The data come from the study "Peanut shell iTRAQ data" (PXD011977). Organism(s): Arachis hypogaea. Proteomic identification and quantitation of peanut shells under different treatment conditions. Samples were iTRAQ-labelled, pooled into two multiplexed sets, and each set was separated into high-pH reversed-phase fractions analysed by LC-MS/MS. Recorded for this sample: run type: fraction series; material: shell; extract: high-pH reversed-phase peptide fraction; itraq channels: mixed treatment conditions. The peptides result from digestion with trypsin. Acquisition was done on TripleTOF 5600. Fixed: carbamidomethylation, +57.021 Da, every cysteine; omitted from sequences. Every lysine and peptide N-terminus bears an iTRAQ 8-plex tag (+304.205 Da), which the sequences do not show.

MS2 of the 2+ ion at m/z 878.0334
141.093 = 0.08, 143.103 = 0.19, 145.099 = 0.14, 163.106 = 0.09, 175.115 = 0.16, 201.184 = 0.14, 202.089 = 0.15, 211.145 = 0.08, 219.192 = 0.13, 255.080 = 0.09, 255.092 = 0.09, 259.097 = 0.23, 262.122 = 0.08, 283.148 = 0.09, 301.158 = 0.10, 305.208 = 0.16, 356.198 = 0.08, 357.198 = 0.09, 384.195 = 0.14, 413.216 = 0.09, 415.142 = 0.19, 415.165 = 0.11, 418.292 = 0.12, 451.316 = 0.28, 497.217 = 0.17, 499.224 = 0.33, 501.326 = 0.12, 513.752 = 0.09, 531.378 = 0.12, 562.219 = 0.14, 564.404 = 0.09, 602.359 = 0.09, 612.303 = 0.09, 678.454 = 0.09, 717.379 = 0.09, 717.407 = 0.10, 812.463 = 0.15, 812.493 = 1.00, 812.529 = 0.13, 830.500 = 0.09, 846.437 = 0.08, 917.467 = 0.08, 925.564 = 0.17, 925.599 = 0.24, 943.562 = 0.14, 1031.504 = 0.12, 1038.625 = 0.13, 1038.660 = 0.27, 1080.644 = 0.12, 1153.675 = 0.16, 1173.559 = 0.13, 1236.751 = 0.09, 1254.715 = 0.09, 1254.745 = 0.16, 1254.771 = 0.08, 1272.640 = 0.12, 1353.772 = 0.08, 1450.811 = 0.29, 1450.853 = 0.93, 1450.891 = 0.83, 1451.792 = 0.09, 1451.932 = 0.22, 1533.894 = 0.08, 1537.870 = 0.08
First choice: PVTDLLPLIASGVR
Est. probability: 85%
Molecular formula: C73[13C]7H139N20[15N]O22 | Calculated mass: 1754.0609 Da | Precursor error: -4.9 ppm | Explained intensity: 29% | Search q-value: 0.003 | From protein: Uncharacterized protein (Ahy_A04g017076, A0A445D9V9) | Species: Arachis hypogaea | Order not shown by the fragments: P1-V2, P7-L8, I9-V13
Annotated peaks:
141.093 = 0.08 "?", 143.103 = 0.19 "?", 145.099 = 0.14 "?", 163.106 = 0.09 "?", 175.115 = 0.16 "y1", 201.184 = 0.14 "?", 202.089 = 0.15 "?", 211.145 = 0.08 "?", 219.192 = 0.13 "?", 255.080 = 0.09 "?", 255.092 = 0.09 "?", 259.097 = 0.23 "?", 262.122 = 0.08 "?", 283.148 = 0.09 "?", 301.158 = 0.10 "?", 305.208 = 0.16 "intact tag", 356.198 = 0.08 "?", 357.198 = 0.09 "?", 384.195 = 0.14 "?", 413.216 = 0.09 "?", 415.142 = 0.19 "?", 415.165 = 0.11 "?", 418.292 = 0.12 "?", 451.316 = 0.28 "?", 497.217 = 0.17 "?", 499.224 = 0.33 "?", 501.326 = 0.12 "b2", 513.752 = 0.09 "?", 531.378 = 0.12 "?", 562.219 = 0.14 "?", 564.404 = 0.09 "?", 602.359 = 0.09 "y6", 612.303 = 0.09 "?", 678.454 = 0.09 "?", 717.379 = 0.09 "?", 717.407 = 0.10 "b4", 812.463 = 0.15 "b5-H2O", 812.493 = 1.00 "y8", 812.529 = 0.13 "?", 830.500 = 0.09 "b5", 846.437 = 0.08 "?", 917.467 = 0.08 "?", 925.564 = 0.17 "b6-H2O", 925.599 = 0.24 "y9", 943.562 = 0.14 "b6", 1031.504 = 0.12 "?", 1038.625 = 0.13 "?", 1038.660 = 0.27 "y10", 1080.644 = 0.12 "?", 1153.675 = 0.16 "y11", 1173.559 = 0.13 "?", 1236.751 = 0.09 "y12-H2O", 1254.715 = 0.09 "?", 1254.745 = 0.16 "y12", 1254.771 = 0.08 "?", 1272.640 = 0.12 "?", 1353.772 = 0.08 "?", 1450.811 = 0.29 "?", 1450.853 = 0.93 "?", 1450.891 = 0.83 "?", 1451.792 = 0.09 "?", 1451.932 = 0.22 "?", 1533.894 = 0.08 "?", 1537.870 = 0.08 "?"